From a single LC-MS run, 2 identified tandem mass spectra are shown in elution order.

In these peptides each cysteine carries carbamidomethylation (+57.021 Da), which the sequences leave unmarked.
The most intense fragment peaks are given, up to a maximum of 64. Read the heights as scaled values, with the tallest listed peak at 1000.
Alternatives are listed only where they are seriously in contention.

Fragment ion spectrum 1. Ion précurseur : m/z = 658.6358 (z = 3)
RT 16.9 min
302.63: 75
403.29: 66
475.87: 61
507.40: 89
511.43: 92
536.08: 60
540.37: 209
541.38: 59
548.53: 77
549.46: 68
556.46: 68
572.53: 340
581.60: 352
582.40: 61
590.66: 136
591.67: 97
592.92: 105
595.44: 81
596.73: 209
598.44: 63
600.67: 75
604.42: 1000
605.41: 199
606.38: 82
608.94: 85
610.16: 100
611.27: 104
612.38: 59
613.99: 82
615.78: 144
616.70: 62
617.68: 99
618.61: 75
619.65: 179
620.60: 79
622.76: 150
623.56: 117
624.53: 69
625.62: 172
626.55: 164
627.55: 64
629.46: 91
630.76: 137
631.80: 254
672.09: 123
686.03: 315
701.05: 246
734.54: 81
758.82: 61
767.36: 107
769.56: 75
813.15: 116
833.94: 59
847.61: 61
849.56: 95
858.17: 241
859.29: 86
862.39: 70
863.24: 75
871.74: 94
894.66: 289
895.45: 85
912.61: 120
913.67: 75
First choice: SVYSHPAHAEQYPGGM[Oxidation]AR (confidence 99%)
Calculated monoisotopic mass: 1972.8850 Da; From protein: Forkhead box protein C1 (FOXC1, Q12948); Location: 45-62; Organism: Homo sapiens; Termini: one end was not made by the enzyme
Labelled peaks:
y6++: 302.63
y7+ +Y: 767.36
y10++ +AEQ: 548.53
y13++ +PAH: 701.05
y14++ +H: 769.56
y15++ +S: 813.15
y16++ +Y: 894.66
b9++: 475.87
b10++ +E: 540.37
b12++ +QY: 686.03
b13++ +P: 734.54
y5+ or y14-H2O+++: 507.40
y6+ or b11++: 604.42

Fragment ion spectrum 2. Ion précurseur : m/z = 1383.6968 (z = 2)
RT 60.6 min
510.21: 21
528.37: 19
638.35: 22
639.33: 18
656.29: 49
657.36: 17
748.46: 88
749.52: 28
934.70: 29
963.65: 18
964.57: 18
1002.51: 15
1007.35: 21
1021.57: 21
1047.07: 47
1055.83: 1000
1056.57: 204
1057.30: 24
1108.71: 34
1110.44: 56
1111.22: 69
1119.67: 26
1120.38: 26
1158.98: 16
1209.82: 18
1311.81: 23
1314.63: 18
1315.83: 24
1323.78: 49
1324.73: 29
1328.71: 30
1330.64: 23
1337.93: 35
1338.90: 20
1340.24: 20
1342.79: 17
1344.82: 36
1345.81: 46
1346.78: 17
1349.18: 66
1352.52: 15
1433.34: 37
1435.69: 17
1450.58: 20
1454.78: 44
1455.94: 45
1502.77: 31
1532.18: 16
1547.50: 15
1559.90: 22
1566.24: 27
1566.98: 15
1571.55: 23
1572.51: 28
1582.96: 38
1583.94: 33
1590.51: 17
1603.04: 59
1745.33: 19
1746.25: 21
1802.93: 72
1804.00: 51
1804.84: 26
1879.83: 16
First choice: EGDLLQPPLGYQMNTSSWPMFLLK selected as M+1 (confidence 98%)
Calculated monoisotopic mass: 2764.3604 Da; From protein: Sex comb on midleg-like protein 2 (SCML2, Q9UQR0); Location: 124-147; Organism: Homo sapiens
Labelled peaks:
y6+: 748.46
y7+ +W: 934.70
y8+ +S: 1021.57
y9+ +S: 1108.71
y11+ +NT: 1323.78
y12+ +M: 1454.78
y13+ +Q: 1582.96
y15+ +GY: 1802.93
y17++ +PL: 1007.35
y18++ +P: 1055.83
y19++ +Q: 1119.67
b6+: 656.29
b12+: 1311.81
b5-H2O+: 510.21
b6-H2O+: 638.35
b6+ M+1: 657.36
y6+ M+1: 749.52
y11+ M+1: 1324.73
y12+ M+1: 1455.94
y13+ M+1: 1583.94

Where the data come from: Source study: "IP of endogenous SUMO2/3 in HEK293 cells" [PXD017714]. Origin (species): Homo sapiens. Experimental condition: strain: HEK293 Flp-In T-REx; material: cells; genotype: tetracycline-inducible BirA*-glucocorticoid receptor (wild type GR); treatment: vehicle (ethanol); time: 2 h; temperature: heat shock 43 °C; extract: SUMO2/3 immunoprecipitation. Digestion was done with trypsin. MS/MS on LTQ Orbitrap Elite, fragmentation by CID. Fragments were measured at unit resolution, so match them within 0.5 m/z.